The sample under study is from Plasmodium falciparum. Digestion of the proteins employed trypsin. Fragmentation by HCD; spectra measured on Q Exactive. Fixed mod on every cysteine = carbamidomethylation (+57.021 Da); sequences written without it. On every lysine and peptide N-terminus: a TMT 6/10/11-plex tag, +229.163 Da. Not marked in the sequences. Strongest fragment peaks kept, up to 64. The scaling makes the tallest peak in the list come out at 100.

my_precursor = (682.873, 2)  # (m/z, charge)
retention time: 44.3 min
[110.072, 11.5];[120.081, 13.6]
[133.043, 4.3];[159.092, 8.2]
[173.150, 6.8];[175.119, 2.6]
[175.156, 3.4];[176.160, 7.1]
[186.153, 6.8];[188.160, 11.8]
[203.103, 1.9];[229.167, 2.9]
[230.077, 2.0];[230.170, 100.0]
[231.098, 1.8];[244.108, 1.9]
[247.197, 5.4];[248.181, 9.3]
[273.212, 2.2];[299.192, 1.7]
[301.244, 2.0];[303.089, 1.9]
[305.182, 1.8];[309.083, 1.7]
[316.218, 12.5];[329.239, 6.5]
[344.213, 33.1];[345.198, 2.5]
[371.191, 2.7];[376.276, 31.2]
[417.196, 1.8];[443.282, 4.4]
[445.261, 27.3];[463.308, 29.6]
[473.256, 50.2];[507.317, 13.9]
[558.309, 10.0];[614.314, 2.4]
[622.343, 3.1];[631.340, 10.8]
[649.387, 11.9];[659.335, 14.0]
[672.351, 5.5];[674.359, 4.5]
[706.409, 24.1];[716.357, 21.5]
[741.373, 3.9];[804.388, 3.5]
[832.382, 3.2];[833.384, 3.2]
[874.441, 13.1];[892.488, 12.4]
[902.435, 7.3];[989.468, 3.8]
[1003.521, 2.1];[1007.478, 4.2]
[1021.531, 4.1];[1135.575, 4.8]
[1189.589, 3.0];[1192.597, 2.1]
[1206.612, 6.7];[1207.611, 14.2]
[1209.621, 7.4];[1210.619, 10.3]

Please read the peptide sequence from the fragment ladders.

Precursor neutral mass is 1363.731 Da (m/z 682.873, charge state 2+).

In the y series, reading runs from the C-terminus and begins at water plus a proton (19.018):
y1 376.276: +357.258 = K(+229.16)
y2 463.308: +87.032 = S
y3 649.387: +186.079 = W
y4 706.409: +57.022 = G
y5 892.488: +186.079 = W
y6 1021.531: +129.043 = E
MH+ - last y ion: 343.21 = N with the terminal +229.16

The b series is read from the N-terminus and starts from a proton (1.007):
b1 344.213: +343.206 = N with the terminal +229.16
b2 473.256: +129.043 = E
b3 659.335: +186.079 = W
b4 716.357: +57.022 = G
b5 902.435: +186.078 = W
b6 989.468: +87.033 = S
Between the last b ion and the whole peptide (MH+ - H2O): 357.26 = K(+229.16)

The matching peptide is NEWGWSK; 1363.729 Da is its calculated mass.

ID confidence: 0.99
Assignments: 376.276 y1 | 463.308 y2 | 649.387 y3 | 706.409 y4 | 892.488 y5 | 1021.531 y6 | 344.213 b1 | 473.256 b2 | 659.335 b3 | 716.357 b4 | 902.435 b5 | 989.468 b6 | 345.198 y4-NH3 2+ | 1003.521 y6-H2O | 316.218 a1 | 445.261 a2 | 631.340 a3 | 874.441 a5 | 674.359 precursor-NH3 2+ | 244.108 internal WG | 159.092 Imm-W | 230.170 tag ion